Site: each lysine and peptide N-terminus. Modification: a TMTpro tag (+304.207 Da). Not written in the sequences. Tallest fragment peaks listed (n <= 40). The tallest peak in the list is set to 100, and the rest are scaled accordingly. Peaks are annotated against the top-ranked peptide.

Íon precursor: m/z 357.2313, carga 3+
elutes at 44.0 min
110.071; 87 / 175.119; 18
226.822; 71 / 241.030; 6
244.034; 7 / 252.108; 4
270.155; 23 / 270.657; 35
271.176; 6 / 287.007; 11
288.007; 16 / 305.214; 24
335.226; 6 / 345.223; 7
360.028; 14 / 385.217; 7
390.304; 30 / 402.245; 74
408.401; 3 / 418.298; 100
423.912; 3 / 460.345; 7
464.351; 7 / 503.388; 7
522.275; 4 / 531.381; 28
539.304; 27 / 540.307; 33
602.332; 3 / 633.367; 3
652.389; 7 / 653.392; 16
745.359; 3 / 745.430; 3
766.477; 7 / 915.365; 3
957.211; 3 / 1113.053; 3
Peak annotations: 175.12 [y1 +R]; 345.22 [y3 +GI]; 402.25 [y4 +G]; 539.30 [y5 +H]; 270.16 [y5^2]; 652.39 [y6 +I]; 418.30 [b1 +L]; 531.38 [b2 +I]; 271.18 [y2-NH3]; 385.22 [y4-NH3]; 522.28 [y5-NH3]; 390.30 [a1]; 503.39 [a2]; 252.11 [HGG internal]; 110.07 [immonium H]; 305.21 [intact tag]
Best candidate: LIHGGIR
Reliability: 50%
Alternatives: LIHGGLR 50%
Measured neutral mass: 1068.672 Da

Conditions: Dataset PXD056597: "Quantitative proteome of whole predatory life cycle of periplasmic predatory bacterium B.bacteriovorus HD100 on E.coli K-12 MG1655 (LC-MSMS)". The sample derives from Bdellovibrio bacteriovorus HD100. Recorded for this sample: strain: HD100 and K-12 MG1655; material: cell pellet; genotype: wild type; medium: Ca/HEPES buffer. Peptides were produced with trypsin as the protease. MS used: Orbitrap Fusion Lumos.